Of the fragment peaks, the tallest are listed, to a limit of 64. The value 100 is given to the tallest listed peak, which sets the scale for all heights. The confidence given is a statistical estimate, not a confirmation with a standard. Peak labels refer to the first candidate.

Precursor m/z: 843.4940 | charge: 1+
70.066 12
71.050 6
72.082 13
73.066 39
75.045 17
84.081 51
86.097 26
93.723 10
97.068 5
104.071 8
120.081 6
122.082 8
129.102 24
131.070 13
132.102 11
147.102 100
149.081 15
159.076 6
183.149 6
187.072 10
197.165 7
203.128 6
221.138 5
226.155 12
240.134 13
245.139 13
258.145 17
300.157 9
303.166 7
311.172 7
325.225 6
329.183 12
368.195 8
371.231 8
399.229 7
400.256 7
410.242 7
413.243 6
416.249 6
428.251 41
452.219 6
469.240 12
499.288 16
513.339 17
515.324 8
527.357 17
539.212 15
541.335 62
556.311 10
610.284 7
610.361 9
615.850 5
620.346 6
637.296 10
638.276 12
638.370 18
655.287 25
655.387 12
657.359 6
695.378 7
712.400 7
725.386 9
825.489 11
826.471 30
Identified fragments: 132.10 [y1 +L] | 303.17 [y3 +NG] | 416.25 [y4 +L] | 515.32 [y5 +V] | 258.15 [b2 +KE] | 329.18 [b3 +A] | 428.25 [b4 +V] | 541.34 [b5 +L] | 712.40 [b7 +NG] | 399.23 [y4-NH3] | 410.24 [b4-H2O] | 695.38 [b7-NH3] | 400.26 [a4] | 513.34 [a5] | 825.49 [precursor-H2O] | 826.47 [precursor-NH3] | 300.16 [EAV internal] | 413.24 [EAVL internal] | 72.08 [imm(V)] | 84.08 [imm(K-NH3)] | 86.10 [imm(L/I)]
Candidate sequences:
1. KEAVLNGL - 99%
PTMs: none; Formula: C37H66N10O12; Share of listed intensity explained: 39%; Measured neutral mass: 842.487 Da; Order not shown by the fragments: K1-E2, N6-G7

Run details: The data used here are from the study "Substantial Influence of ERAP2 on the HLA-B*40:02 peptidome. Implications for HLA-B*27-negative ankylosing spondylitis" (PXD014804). The sample was prepared from Homo sapiens. Sample details: strain: HMy2.C1R transfected with HLA-B*40:02; material: B lymphoblastoid cells; extract: HLA class I-bound peptides (W6/32 immunoaffinity, acid elution). Digestion: none; peptides measured without protease treatment. MS instrument: Q Exactive | fragmentation: HCD.